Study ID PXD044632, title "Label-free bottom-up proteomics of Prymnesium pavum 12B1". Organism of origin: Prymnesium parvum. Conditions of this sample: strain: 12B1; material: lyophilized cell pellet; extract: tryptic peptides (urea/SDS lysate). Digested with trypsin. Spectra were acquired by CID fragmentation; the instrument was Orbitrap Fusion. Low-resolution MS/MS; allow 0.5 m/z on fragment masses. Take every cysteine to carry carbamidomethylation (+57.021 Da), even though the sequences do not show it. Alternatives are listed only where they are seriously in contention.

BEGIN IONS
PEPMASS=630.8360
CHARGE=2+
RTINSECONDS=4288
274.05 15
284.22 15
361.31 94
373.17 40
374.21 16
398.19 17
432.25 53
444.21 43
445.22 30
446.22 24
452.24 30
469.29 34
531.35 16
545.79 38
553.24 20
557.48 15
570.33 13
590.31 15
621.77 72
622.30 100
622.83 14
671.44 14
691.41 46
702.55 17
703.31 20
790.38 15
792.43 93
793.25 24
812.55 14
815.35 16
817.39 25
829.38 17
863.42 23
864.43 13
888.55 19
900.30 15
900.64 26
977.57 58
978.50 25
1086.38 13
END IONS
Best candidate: GLLNATCVASVR
P(correct): 99%
Molecular formula: C52H93N17O17S; Monoisotopic mass: 1259.6656 Da; Precursor mass error: -6.5 ppm; Bonds covered: 10 of 11; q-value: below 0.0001; Protein's organism: Prymnesium parvum; Precursor neutral mass: 1259.657 Da
Fragment ions: 622.30 (prec-H2O++), 361.31 (y3), 792.43 (y7), 977.57 (y9), 432.25 (y4), 691.41 (y6), 545.79 (y10++), 469.29 (b5), 452.24 (b5-NH3), 900.64 (b9), 978.50 (y9 13C), 793.25 (y7 13C), 863.42 (y8), 553.24 (b6-NH3), 829.38 (b8), 398.19 (b4), 531.35 (y5), 274.05 (y2), 284.22 (b3), 812.55 (b8-NH3), 1086.38 (b11), 864.43 (y8 13C), 570.33 (b6)